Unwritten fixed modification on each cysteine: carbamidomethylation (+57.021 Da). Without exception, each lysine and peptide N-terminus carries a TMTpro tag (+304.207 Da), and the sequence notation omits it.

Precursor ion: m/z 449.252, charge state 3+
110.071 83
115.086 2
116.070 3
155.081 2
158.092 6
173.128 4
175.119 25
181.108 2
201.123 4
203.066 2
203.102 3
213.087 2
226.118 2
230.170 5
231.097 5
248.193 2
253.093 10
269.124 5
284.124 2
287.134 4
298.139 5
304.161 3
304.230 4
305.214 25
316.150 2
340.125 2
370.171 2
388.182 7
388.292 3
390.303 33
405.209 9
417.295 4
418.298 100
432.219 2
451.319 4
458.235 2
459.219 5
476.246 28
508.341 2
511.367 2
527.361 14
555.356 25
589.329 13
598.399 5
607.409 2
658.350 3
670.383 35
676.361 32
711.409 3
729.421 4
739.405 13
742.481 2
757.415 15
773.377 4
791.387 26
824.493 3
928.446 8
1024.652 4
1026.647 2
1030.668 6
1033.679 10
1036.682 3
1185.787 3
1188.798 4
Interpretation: LHDSLATER
ID confidence: 99%
Runners-up: -
Modified residues: only the fixed ones
Molecular formula: C51[13C]7H97N15[15N]2O19
Calculated mass: 1344.7322 Da
Bonds covered: 8 of 8
Protein match: Signal peptidase complex subunit 2 (Spcs2, Q9CYN2)
Location: 215-223
Taxon: Mus musculus
Measured neutral mass: 1344.734 Da
Marked peaks: 175.119 y1; 304.161 y2; 405.209 y3; 476.246 y4; 589.329 y5; 676.361 y6; 791.387 y7; 928.446 y8; 418.298 b1; 555.356 b2; 670.383 b3; 757.415 b4; 158.092 y1-NH3; 287.134 y2-NH3; 388.182 y3-NH3; 458.235 y4-H2O; 459.219 y4-NH3; 658.350 y6-H2O; 773.377 y7-H2O; 739.405 b4-H2O; 390.303 a1; 527.361 a2; 729.421 a4; 173.128 int. SL-CO; 201.123 int. SL; 203.066 int. DS; 203.102 int. TE-CO; 213.087 int. TE-H2O; 231.097 int. TE; 253.093 int. HD; 298.139 int. DSL-H2O; 316.150 int. DSL; 340.125 int. HDS; 110.071 H immonium; 305.214 whole tag

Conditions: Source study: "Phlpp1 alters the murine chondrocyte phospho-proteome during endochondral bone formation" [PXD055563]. The sample comes from Mus musculus. Recorded for this sample: material: chondrocytes; extract: total protein (unenriched); fraction: 10. Digestion protease: trypsin. Instrument | Orbitrap Fusion Lumos.